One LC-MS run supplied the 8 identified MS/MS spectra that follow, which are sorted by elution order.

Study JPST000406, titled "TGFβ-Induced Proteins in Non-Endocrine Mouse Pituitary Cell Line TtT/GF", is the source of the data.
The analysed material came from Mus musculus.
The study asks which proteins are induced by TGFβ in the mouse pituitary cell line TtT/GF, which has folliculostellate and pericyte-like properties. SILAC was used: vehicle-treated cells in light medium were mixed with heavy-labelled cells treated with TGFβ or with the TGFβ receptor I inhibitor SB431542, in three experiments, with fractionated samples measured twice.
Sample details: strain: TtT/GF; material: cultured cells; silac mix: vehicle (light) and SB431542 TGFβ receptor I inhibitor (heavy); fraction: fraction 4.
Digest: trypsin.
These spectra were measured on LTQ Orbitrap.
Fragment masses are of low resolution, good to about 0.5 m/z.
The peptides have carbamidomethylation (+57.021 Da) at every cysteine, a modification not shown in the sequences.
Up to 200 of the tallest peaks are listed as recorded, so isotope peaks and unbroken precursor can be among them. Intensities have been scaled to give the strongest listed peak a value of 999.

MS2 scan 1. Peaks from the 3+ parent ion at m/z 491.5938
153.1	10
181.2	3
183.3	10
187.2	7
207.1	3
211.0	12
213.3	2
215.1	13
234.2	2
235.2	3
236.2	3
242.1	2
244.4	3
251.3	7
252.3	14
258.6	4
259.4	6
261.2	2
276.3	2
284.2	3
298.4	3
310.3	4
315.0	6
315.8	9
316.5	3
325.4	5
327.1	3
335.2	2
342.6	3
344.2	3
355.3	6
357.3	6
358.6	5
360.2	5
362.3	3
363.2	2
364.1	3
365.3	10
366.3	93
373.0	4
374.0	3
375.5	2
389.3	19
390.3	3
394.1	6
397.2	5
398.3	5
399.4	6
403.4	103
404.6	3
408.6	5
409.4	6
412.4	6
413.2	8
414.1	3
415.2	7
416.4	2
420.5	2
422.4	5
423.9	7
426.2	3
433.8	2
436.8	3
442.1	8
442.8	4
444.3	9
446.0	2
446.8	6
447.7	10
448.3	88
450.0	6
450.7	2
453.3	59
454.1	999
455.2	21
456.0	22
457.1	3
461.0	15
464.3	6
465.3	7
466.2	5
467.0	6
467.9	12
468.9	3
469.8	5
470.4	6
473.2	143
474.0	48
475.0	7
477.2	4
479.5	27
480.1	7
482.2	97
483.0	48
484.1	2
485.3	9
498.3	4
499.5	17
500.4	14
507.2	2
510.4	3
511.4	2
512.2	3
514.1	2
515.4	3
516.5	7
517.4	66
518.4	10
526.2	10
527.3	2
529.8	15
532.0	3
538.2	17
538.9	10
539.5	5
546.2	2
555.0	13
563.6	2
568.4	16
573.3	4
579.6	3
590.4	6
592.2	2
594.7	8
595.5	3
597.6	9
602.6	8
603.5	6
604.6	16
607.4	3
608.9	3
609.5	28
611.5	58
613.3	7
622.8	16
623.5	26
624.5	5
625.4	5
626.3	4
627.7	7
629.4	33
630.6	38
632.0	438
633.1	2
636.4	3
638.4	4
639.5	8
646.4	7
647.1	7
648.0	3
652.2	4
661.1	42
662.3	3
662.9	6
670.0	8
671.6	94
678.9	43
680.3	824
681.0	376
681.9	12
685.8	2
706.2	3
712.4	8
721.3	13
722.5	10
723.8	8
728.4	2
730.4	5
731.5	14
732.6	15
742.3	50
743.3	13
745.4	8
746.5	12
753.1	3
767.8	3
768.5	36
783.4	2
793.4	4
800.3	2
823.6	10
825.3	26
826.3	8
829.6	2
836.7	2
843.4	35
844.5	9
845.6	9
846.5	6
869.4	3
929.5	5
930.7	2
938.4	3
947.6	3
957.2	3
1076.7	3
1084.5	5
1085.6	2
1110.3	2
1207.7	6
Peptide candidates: {"IPGEETDTIQHVK(+6)": "confident, 99%"}
Precursor error: -1.2 ppm
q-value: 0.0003
Stretches of unproven order: G3-D7, Q10-H11
Peak labels:
ion	m/z
y4+	517.4
y5+	630.6
y6++	366.3
y11++	632.0
y12++	680.3
y12+++	454.1
b7+	742.3
b8+	843.4
b11++	611.5
b12++	661.1
y12-H2O++	671.6
b8-H2O+	825.3
y12-H2O+++ or y12-NH3+++	448.3
y4+ isotope	518.4
b7+ isotope	743.3
b8-H2O+ isotope	826.3
b8+ isotope	844.5

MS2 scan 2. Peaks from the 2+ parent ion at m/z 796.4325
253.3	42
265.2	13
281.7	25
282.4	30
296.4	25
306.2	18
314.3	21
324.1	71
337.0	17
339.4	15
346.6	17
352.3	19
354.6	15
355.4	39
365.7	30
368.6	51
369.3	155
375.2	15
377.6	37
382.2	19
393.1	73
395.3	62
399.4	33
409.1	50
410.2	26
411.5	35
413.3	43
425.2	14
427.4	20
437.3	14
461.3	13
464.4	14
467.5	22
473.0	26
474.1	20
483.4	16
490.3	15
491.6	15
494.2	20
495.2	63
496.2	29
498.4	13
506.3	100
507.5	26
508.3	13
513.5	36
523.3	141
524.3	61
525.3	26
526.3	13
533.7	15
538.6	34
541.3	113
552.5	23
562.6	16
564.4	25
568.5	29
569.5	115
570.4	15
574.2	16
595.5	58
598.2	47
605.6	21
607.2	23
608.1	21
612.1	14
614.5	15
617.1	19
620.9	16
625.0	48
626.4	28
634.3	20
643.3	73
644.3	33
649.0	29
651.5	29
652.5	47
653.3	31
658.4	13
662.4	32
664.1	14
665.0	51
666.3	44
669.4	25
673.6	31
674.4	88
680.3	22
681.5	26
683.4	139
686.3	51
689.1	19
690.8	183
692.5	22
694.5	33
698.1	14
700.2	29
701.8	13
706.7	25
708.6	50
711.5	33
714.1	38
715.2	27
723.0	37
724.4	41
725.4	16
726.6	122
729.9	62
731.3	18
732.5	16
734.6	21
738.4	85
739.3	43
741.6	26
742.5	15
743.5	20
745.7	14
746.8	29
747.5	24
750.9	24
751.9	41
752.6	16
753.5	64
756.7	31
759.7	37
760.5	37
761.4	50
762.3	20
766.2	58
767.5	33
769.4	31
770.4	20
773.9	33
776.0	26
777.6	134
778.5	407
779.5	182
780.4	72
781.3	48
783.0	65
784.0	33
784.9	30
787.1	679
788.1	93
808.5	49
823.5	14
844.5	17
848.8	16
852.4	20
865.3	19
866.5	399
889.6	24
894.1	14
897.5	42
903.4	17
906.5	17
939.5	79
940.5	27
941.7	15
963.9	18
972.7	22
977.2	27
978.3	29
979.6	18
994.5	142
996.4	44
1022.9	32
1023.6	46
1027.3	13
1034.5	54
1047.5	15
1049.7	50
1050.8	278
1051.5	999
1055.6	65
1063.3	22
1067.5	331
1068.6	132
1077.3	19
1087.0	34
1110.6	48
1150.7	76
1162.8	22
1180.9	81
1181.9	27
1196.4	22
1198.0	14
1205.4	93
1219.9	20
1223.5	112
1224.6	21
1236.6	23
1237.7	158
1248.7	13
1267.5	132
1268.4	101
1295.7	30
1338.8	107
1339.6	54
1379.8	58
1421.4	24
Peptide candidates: {"LLQSVGQAPESISEK(+6)": "confident, 99%"}
Precursor error: -3.5 ppm
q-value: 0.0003
Stretches of unproven order: A8-E10, S13-K15
Peak labels:
ion	m/z
y3+	369.3
y5+	569.5
y8+	866.5
y9+	994.5
y10+	1051.5
y11+	1150.7
y12+	1237.7
y13++	683.4
b3+	355.4
b5+	541.3
b7+	726.6
b10+	1023.6
b11+	1110.6
b12+	1223.5
y7-NH3+	778.5
y13-H2O++	674.4
b5-H2O+	523.3
precursor-H2O++	787.1
b12+ isotope	1224.6

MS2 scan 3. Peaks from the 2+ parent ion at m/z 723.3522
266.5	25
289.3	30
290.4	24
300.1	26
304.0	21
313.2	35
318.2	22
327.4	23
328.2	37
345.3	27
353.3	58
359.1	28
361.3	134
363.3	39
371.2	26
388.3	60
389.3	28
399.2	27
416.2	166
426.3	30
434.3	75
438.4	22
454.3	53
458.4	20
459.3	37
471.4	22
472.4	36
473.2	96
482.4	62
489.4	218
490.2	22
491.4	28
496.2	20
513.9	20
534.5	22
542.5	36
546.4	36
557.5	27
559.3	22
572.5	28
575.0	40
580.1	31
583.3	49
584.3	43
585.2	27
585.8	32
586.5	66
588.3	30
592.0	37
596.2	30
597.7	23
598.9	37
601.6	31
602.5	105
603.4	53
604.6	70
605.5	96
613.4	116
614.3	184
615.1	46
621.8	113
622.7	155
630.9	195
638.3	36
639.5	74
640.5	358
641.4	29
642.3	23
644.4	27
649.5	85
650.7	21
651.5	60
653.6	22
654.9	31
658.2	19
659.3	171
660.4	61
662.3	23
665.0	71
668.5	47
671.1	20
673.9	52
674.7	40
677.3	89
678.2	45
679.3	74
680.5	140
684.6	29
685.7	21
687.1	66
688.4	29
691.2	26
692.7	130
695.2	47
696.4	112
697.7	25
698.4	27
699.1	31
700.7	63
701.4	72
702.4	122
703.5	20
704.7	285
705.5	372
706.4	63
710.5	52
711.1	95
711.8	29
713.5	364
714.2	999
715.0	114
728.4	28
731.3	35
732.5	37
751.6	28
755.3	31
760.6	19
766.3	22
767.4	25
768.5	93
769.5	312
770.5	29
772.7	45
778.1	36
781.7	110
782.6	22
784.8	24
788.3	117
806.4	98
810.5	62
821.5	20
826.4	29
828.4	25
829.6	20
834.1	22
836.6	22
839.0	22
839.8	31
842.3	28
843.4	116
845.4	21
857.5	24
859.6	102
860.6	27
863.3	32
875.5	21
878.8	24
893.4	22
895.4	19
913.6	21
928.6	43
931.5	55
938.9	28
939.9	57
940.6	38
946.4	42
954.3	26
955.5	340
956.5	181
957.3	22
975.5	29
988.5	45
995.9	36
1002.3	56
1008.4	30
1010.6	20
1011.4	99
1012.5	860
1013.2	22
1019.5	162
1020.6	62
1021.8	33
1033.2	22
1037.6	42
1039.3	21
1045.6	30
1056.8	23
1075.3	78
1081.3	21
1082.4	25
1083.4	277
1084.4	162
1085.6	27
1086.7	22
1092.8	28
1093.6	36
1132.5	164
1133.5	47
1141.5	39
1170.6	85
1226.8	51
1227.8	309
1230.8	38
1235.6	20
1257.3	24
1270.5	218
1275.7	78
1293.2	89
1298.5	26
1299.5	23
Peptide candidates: {"FAGSAGWEGTESLK(+6)": "confident, 99%"}
Precursor error: -2.2 ppm
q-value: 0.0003
Stretches of unproven order: F1-A2, G9-T10, S12-K14
Peak labels:
ion	m/z
y3+	353.3
y4+	482.4
y6+	640.5
y7+	769.5
y8+	955.5
y9+	1012.5
y11+	1170.6
y12+	1227.8
y12++	614.3
b4+	363.3
b5+	434.3
b6+	491.4
b7+	677.3
b8+	806.4
b11+	1093.6
y12-H2O++	605.5
b5-H2O+	416.2
b6-H2O+	473.2
b7-H2O+	659.3
b8-H2O+	788.3
b9-H2O+	845.4
precursor-H2O++	714.2
y6+ isotope	641.4
b7-H2O+ isotope	660.4
b7+ isotope	678.2
y7+ isotope	770.5
y8+ isotope	956.5

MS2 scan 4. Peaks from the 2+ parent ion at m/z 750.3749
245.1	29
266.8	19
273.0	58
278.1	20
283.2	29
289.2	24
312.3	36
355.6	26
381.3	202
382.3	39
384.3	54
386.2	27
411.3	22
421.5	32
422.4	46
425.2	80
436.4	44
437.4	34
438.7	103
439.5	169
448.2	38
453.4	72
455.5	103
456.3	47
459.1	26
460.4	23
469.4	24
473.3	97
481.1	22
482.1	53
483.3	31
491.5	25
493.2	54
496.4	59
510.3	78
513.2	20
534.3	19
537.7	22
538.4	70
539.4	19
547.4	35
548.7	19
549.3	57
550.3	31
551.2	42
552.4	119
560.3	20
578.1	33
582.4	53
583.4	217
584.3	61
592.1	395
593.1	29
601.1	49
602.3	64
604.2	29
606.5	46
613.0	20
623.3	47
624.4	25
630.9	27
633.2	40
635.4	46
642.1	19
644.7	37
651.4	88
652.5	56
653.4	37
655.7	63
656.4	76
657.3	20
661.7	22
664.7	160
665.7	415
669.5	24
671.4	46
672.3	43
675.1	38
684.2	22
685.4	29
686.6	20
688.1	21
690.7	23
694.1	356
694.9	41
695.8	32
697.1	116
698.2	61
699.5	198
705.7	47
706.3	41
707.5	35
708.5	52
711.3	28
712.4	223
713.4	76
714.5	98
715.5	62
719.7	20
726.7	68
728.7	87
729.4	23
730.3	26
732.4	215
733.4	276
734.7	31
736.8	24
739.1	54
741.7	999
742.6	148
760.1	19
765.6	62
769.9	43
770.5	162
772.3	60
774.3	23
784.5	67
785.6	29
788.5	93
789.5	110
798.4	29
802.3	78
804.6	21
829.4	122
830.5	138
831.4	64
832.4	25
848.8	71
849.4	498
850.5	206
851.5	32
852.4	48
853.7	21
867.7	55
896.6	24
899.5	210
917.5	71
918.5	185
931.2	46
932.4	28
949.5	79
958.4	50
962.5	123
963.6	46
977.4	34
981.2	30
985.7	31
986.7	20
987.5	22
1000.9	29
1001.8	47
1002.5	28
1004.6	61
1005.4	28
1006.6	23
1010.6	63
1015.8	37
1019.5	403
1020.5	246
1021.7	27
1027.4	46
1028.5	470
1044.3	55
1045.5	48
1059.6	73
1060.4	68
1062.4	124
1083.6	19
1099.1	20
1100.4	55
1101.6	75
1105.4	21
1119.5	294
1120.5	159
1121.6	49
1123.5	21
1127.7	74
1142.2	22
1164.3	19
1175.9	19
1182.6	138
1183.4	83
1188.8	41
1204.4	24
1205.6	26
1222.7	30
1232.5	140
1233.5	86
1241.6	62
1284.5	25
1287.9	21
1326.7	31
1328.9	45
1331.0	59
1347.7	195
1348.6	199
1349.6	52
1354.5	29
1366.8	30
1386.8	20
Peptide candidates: {"LGFYGLHESDLDK(+6)": "confident, 99%"}
Precursor error: -3.1 ppm
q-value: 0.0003
Stretches of unproven order: none
Peak labels:
ion	m/z
y3+	381.3
y5+	583.4
y6+	712.4
y7+	849.4
y8+	962.5
y9+	1019.5
y10+	1182.6
y10++	592.1
y11++	665.7
y12++	694.1
b6+	651.4
b7+	788.5
b8+	917.5
b9+	1004.6
b10+	1119.5
b11+	1232.5
b12+	1347.7
y9-NH3+	1002.5
b7-H2O+	770.5
b8-H2O+	899.5
precursor-H2O++	741.7
y3+ isotope	382.3
y5+ isotope	584.3
y6+ isotope	713.4
y7+ isotope	850.5
y8+ isotope	963.6
b9+ isotope	1005.4
y9+ isotope	1020.5
b10+ isotope	1120.5
y10+ isotope	1183.4
b11+ isotope	1233.5
b12+ isotope	1348.6

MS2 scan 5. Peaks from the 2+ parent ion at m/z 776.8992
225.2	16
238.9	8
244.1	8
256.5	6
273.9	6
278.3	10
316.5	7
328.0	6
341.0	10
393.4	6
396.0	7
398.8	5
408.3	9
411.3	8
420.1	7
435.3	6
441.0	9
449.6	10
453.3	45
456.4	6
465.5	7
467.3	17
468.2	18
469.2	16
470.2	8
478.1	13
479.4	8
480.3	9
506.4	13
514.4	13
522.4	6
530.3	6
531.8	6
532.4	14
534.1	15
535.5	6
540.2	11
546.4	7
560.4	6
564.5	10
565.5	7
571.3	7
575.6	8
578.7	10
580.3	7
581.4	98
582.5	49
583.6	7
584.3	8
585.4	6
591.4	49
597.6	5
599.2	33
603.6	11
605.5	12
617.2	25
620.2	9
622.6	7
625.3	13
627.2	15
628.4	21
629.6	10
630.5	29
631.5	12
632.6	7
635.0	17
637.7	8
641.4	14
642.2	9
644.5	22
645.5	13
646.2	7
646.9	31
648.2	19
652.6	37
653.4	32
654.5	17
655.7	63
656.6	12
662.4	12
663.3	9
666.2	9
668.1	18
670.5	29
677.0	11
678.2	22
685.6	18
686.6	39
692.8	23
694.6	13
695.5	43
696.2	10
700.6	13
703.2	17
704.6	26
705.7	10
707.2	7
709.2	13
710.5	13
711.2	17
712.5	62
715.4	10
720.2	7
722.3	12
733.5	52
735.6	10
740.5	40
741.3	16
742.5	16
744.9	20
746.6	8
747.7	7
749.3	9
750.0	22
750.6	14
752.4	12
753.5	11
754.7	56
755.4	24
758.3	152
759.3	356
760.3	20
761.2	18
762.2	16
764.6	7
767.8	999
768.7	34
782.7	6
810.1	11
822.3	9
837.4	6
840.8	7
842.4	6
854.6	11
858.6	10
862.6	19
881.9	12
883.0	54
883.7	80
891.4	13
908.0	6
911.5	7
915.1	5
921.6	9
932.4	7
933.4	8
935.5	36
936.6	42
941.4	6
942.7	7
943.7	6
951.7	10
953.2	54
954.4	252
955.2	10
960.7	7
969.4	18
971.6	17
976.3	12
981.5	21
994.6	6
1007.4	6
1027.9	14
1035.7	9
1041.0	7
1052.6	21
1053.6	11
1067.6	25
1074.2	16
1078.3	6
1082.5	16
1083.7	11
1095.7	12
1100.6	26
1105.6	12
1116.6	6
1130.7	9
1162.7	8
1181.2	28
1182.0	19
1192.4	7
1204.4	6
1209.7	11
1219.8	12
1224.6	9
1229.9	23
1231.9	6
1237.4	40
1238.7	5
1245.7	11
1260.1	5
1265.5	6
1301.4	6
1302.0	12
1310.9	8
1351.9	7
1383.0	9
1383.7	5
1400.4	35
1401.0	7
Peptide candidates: {"ELENLATSLEHYK(+6)": "confident, 99%"}
Precursor error: -2.4 ppm
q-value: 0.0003
Stretches of unproven order: T7-S8, L9-E10
Peak labels:
ion	m/z
y3+	453.3
y5+	695.5
y7+	883.7
y8+	954.4
y9+	1067.6
y10++	591.4
y11++	655.7
y12++	712.5
b5+	599.2
b10+	1100.6
b11+	1237.4
b12+	1400.4
y5-NH3+	678.2
b5-H2O+	581.4
precursor-H2O++	767.8
b5-H2O+ isotope	582.5
y8+ isotope	955.2

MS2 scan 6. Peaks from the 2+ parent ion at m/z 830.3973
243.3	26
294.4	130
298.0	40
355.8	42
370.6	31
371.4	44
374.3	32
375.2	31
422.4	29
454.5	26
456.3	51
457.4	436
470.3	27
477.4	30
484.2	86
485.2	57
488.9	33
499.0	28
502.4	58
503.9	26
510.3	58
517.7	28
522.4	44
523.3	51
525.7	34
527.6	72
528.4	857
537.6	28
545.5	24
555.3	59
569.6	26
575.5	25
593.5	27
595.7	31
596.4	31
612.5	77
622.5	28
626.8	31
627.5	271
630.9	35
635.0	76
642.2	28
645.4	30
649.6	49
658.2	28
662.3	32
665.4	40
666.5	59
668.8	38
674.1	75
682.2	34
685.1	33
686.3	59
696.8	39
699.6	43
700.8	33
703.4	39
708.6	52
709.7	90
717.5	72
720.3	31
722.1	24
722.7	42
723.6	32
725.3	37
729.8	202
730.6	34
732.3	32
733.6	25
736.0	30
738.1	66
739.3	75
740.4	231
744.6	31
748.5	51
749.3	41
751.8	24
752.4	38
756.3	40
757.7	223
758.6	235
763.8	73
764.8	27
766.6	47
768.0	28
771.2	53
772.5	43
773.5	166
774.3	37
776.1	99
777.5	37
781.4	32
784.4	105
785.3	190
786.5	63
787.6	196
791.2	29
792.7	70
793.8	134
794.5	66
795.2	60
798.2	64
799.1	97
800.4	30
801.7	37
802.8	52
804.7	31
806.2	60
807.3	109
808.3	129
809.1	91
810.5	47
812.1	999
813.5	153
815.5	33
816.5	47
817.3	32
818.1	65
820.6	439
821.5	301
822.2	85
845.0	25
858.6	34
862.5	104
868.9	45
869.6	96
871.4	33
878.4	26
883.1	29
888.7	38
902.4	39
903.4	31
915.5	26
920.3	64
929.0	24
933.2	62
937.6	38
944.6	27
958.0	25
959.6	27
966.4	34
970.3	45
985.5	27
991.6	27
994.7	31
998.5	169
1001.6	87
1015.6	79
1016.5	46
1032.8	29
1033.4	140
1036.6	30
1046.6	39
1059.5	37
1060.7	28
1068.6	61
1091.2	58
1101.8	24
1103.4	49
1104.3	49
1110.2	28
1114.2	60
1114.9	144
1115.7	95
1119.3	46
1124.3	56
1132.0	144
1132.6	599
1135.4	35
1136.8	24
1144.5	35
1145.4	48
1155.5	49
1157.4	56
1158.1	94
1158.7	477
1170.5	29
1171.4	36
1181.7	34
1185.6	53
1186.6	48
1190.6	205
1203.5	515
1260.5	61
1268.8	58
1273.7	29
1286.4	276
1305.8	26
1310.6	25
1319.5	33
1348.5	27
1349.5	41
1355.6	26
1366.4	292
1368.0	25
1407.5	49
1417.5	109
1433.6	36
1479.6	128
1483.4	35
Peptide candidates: {"GGQMQCEELVAYLR(+6)": "confident, 99%"}
Precursor error: -3.1 ppm
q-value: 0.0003
Stretches of unproven order: none
Peak labels:
ion	m/z
y2+	294.4
y3+	457.4
y4+	528.4
y5+	627.5
y6+	740.4
y7+	869.6
y8+	998.5
y9+	1158.7
y10+	1286.4
y11+	1417.5
y11++	709.7
y12++	773.5
b6+	662.3
b7+	791.2
b8+	920.3
b9+	1033.4
b10+	1132.6
b11+	1203.5
b12+	1366.4
b13+	1479.6
b5-H2O+	484.2

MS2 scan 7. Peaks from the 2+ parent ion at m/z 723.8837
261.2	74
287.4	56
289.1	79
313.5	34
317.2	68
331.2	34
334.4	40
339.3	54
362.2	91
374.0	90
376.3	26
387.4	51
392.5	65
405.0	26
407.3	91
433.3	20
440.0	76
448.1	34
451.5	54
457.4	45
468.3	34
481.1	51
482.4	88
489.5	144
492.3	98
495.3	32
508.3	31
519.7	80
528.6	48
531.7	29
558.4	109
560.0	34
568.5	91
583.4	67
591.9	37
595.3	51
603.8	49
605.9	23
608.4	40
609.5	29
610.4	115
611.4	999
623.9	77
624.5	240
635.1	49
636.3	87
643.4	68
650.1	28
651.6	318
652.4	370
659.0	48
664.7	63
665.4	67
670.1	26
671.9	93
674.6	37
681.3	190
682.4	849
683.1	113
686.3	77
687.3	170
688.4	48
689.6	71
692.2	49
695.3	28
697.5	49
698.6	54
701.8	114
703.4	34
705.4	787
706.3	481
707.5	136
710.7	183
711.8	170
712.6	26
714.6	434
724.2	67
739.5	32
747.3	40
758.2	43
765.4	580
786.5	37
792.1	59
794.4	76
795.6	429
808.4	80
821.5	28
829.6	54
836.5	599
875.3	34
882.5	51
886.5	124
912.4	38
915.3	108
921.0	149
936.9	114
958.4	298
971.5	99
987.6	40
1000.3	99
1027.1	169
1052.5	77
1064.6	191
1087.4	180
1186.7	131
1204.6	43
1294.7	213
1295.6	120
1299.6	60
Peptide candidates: {"FLVEYIAPMTEK(+6)": "confident, 99%"}
Precursor error: -3.0 ppm
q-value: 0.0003
Stretches of unproven order: F1-L2, V3-E4, P8-M9, T10-E11
Peak labels:
ion	m/z
y5+	611.4
y6+	682.4
y7+	795.6
y10+	1186.7
b2+	261.2
b4+	489.5
b5+	652.4
b6+	765.4
b7+	836.5
b9+	1064.6
b11+	1294.7
y6-NH3+	665.4
precursor-H2O++	714.6
b11+ isotope	1295.6

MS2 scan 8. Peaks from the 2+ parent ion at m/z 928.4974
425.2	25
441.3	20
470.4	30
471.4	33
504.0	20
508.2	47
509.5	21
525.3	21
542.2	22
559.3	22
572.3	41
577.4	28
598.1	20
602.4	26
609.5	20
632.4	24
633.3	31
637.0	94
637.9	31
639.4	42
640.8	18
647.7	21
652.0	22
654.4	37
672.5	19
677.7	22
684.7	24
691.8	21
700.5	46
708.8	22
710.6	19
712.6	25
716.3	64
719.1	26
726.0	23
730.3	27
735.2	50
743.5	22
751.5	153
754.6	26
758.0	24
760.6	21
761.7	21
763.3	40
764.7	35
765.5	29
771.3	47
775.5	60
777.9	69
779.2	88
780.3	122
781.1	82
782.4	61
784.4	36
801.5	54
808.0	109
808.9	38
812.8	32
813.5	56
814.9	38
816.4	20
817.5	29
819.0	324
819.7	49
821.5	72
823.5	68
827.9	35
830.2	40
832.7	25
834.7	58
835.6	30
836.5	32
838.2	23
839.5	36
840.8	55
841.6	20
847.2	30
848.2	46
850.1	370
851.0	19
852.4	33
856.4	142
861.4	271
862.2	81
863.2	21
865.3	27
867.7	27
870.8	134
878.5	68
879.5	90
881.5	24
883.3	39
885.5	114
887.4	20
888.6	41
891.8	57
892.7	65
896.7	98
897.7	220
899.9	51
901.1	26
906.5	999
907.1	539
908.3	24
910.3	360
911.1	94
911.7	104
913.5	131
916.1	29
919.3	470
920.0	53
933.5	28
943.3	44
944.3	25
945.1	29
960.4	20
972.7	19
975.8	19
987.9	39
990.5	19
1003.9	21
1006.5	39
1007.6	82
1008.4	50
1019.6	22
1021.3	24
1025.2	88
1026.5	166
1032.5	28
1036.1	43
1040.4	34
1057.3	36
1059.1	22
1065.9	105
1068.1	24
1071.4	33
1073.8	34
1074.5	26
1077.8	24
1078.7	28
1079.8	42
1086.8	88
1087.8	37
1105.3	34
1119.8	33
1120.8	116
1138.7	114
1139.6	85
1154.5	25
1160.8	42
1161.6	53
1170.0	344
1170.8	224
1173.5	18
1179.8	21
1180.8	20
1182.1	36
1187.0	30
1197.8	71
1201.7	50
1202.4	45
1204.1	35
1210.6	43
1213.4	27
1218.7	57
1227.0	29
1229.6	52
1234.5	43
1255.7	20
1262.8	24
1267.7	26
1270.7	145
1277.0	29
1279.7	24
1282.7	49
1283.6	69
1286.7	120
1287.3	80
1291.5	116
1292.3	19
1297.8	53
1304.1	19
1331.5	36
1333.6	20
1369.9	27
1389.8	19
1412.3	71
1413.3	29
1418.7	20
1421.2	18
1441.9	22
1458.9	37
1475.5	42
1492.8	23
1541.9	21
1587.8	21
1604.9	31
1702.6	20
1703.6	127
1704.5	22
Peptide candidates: {"LALFNSAILMQESGEVK(+6)": "confident, 99%"}
Precursor error: -2.9 ppm
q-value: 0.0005
Stretches of unproven order: L1-L3, F4-N5, A7-I8, G14-E15, V16-K17
Peak labels:
ion	m/z
y5+	525.3
y6+	654.4
y7+	782.4
y8+	913.5
y9+	1026.5
y11+	1210.6
y14++	780.3
b5+	559.3
b13+	1418.7
b15+	1604.9
b7-NH3+	700.5
b8-NH3+	813.5
precursor-H2O++	919.3